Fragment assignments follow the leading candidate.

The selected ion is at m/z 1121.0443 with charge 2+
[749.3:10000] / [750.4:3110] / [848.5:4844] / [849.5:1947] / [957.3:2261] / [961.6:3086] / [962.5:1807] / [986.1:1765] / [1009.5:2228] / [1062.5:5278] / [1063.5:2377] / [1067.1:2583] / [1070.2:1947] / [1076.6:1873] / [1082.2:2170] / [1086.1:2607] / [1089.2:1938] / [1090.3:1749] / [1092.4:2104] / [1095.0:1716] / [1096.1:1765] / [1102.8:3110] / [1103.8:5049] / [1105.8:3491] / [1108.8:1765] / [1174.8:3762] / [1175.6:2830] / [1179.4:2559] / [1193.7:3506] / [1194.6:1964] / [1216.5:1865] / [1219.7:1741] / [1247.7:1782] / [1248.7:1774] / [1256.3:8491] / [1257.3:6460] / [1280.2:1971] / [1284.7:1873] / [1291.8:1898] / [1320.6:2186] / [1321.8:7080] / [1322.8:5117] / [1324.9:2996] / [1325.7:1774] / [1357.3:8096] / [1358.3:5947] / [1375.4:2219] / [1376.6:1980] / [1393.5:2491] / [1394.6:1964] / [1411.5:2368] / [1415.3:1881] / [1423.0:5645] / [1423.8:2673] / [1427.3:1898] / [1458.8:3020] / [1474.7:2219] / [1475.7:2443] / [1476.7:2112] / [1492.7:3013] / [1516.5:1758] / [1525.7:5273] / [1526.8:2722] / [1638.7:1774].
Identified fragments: 749.3 -> y7, 1062.5 -> y10, 1525.7 -> y14, 848.5 -> y8, 1193.7 -> y11, 750.4 -> y7 isotope, 961.6 -> y9, 1492.7 -> b13, 1526.8 -> y14 isotope, 1179.4 -> b10, 1393.5 -> b12, 1475.7 -> b13-NH3, 1063.5 -> y10 isotope, 1411.5 -> y13, 1474.7 -> b13-H2O, 1476.7 -> b13-NH3 isotope, 1194.6 -> y11 isotope, 1394.6 -> b12 isotope, 849.5 -> y8 isotope, 962.5 -> y9 isotope, 1638.7 -> y15
Rank 1: DLTSWINSMMTLVSSDELAK
Estimated probability: 99%
Mass error: +1.6 ppm
Intensity explained: 34%
Cleavages seen: 8 of 19
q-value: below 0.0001

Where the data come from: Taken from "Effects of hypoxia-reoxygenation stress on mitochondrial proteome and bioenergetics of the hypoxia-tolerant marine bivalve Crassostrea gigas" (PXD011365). The specimen is from Magallana gigas. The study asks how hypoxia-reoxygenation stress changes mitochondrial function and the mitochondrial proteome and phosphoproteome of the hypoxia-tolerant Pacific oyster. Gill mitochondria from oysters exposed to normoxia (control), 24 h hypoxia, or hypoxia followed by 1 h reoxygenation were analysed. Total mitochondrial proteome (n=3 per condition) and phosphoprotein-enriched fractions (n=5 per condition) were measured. Sample details: material: gill mitochondria; extract: phosphoprotein-enriched mitochondrial proteins. The digest was prepared with trypsin. MS2 resolution: low (0.5 m/z tolerance).